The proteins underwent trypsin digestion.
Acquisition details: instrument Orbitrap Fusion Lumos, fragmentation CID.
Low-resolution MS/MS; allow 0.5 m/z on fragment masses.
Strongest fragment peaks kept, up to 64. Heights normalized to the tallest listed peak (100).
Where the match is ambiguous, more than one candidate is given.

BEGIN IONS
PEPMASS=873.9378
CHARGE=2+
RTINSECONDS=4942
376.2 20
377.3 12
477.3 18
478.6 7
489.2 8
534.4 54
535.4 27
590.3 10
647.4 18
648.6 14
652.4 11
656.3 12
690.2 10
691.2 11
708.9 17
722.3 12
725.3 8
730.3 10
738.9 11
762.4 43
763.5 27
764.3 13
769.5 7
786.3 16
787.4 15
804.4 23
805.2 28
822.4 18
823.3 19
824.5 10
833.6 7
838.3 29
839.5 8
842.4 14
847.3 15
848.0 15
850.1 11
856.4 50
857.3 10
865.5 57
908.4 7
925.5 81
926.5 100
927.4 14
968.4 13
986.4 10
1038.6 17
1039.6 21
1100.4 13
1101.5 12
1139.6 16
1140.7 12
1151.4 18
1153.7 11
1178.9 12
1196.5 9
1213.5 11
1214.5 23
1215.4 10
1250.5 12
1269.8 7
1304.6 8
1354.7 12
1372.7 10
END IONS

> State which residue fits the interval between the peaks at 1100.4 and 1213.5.
The two peaks differ by 113.1; this matches leucine or isoleucine (L/I), residue mass 113.1.

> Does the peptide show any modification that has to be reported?
Yes. Present: oxidation on M4 and a TMT 6/10/11-plex tag on K13.

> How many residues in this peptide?
The peptide has 13 residues.

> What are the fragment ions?
376.2: y(1) +K[TMT6plex]
477.3: y(2) +T
534.4: y(3) +G
647.4: y(4) +L
762.4: y(5) +D
925.5: y(6) +Y
1038.6: y(7) +I
1139.6: y(8) +T
822.4: b(7)
1100.4: b(9) +YD
1213.5: b(10) +L
908.4: y(6)-17
691.2: b(6)-18
804.4: b(7)-18
763.5: y(5) iso1
1140.7: y(8) iso1

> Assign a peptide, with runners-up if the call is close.
TTEM[Oxidation]ETIYDLGTK[TMT6plex]
Confidence: near certain, 99%
Alternatives: none in contention

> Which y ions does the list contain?
y1, y2, y3, y4, y5, y6, y7 and y8.

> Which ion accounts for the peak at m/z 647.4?
You are looking at y(4) at m/z 647.4, which corresponds to the last 4 residues (LGTK), charge 1+.